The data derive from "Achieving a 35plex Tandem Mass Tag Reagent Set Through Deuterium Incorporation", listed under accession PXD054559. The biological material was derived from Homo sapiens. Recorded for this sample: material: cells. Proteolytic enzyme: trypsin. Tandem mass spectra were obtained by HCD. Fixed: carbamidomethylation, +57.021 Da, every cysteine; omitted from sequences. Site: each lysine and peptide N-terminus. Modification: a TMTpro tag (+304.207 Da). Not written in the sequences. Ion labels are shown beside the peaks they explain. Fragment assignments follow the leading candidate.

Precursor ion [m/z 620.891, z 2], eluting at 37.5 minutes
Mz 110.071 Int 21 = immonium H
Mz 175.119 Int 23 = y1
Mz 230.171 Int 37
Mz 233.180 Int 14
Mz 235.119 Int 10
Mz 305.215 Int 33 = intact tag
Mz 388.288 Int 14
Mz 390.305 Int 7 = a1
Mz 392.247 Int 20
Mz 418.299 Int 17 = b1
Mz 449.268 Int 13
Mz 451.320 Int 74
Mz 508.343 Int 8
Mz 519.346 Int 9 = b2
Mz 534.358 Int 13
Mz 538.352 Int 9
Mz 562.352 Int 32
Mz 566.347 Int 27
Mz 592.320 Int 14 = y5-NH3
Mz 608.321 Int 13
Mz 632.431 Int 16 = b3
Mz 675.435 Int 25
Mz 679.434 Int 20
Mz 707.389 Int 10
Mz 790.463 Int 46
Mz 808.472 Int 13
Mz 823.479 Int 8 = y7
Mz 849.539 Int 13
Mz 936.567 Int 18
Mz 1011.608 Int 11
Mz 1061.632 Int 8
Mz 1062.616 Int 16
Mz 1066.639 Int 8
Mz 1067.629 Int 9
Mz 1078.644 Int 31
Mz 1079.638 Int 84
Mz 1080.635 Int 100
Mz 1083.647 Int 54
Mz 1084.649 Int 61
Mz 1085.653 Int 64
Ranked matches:
1. LTLPHSIR - 90%
PTMs: only the fixed ones | Elemental formula: C50[13C]7H98N14[15N]2O14 | Theoretical neutral mass: 1239.7624 Da | Cleavages seen: 4 of 7 | Protein: Ribosomal L1 domain-containing protein 1 (RSL1D1, O76021) | Species: Homo sapiens | Observed mass: 1239.767 Da | Order not fixed by the main ion series: P4-I7